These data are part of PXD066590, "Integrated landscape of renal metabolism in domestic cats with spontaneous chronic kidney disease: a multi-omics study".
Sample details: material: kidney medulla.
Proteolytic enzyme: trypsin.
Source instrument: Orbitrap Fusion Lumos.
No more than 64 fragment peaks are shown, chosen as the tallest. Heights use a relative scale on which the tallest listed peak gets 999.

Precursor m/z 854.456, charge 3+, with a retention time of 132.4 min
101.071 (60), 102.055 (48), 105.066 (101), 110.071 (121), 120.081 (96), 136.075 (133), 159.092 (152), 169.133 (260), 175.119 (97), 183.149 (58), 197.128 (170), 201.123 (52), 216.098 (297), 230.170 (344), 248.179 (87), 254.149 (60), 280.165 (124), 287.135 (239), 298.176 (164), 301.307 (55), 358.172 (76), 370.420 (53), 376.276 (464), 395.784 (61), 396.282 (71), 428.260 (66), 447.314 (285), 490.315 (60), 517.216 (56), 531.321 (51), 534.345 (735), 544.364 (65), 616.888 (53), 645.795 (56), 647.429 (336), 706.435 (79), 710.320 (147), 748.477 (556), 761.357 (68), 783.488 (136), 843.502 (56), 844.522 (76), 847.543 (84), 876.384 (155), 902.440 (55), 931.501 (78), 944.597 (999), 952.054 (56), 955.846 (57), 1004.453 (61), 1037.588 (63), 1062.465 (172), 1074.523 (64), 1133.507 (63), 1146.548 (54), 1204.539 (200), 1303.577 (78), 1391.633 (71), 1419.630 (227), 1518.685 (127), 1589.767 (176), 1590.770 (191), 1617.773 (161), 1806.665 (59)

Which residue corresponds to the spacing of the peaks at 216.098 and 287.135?
With a residue mass of 71.037, alanine (A) matches the gap of 71.037.

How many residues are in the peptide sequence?
It has 22 residues.

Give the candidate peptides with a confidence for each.
  SQAAWDAGRFAEEVVPVTISAK[TMT6plex], confident, 99%

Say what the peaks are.
101.071 is Q immonium, 102.055 is E immonium, 120.081 is F immonium, 159.092 is W immonium, 169.133 is VP-28 internal, 197.128 is VP internal, 201.123 is VT internal, 216.098 is b2, 230.170 is whole tag, 280.165 is PVT-18 internal, 287.135 is b3, 298.176 is PVT internal, 358.172 is b4, 376.276 is y1, 447.314 is y2, 534.345 is y3, 645.795 is b12^2, 647.429 is y4, 710.320 is b13^2, 748.477 is y5, 847.543 is y6, 944.597 is y7, 952.054 is y16^2, 1391.633 is a13, 1419.630 is b13, 1518.685 is b14, 1589.767 is a15, 1590.770 is a15 iso1, 1617.773 is b15

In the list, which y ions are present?
y1, y2, y3, y4, y5, y6, y7 and y16.

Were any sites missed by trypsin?
Missed after R9; count 1.